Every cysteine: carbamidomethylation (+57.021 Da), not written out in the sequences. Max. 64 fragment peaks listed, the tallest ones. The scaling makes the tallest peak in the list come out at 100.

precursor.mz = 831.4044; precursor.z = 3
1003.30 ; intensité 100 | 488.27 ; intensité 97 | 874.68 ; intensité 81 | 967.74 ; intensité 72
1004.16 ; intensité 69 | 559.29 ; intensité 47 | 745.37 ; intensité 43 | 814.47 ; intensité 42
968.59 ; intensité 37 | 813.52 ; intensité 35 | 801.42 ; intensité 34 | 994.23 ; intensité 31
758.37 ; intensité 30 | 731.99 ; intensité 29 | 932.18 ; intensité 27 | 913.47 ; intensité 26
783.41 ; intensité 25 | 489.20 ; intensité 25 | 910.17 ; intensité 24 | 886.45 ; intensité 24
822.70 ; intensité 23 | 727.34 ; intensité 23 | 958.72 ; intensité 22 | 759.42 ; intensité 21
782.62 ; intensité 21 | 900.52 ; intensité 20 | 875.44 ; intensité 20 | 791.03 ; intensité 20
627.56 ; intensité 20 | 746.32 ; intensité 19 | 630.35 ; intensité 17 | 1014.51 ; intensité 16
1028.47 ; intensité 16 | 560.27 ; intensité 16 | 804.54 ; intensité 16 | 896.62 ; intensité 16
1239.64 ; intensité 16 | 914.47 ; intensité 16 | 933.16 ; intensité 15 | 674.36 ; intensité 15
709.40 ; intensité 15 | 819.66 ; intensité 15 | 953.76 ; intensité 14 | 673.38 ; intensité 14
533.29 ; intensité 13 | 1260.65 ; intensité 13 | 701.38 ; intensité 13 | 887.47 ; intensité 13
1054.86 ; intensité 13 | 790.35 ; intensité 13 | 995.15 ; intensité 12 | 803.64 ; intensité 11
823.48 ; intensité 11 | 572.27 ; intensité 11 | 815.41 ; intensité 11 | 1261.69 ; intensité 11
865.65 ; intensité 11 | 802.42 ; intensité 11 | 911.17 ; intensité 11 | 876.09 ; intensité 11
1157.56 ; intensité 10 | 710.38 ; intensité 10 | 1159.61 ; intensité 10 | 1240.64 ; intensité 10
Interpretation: GGQAATTSAPAPGATPAAGAGAGAAAPEDK (probable, 90%)
Theoretical neutral mass: 2491.1939 Da | Mass error: -1.0 ppm | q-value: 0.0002 | From protein: Thioredoxin domain-containing protein (CHLRE_04g232602v5, A0A2K3DV02) | Residues: 106-135 | Protein's organism: Chlamydomonas reinhardtii | Measured neutral mass: 2491.191 Da | Order not shown by the fragments: G1-A5, P10-A11, P12-T15, P16-A18, G19-A20, G21-A22, P27-K30
Ion assignments:
b26++ 1003.30
y4 488.27
y21++ 874.68
b25++ 967.74
y5 559.29
b9 745.37
a10 814.47
b26-H2O++ 994.23
y8 758.37
b24++ 932.18
b11 913.47
y4 iso1 489.20
y22++ 910.17
y10 886.45
b9-H2O 727.34
y15++ 627.56
b9 iso1 746.32
y6 630.35
y12 1014.51
y5 iso1 560.27
b23++ 896.62
b15 1239.64
b11 iso1 914.47
b8 674.36
y23++ 953.76
y7 701.38
y10 iso1 887.47
y25++ 1054.86
y19++ 790.35
b15 iso1 1240.64

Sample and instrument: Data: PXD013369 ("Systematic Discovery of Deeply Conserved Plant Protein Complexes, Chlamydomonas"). The sample originates from Chlamydomonas reinhardtii. Sample details: run type: fraction series; material: whole cells; fraction: 50. Digestion protease: trypsin. Fragmentation type: CID. Fragment tolerance: 0.5 m/z.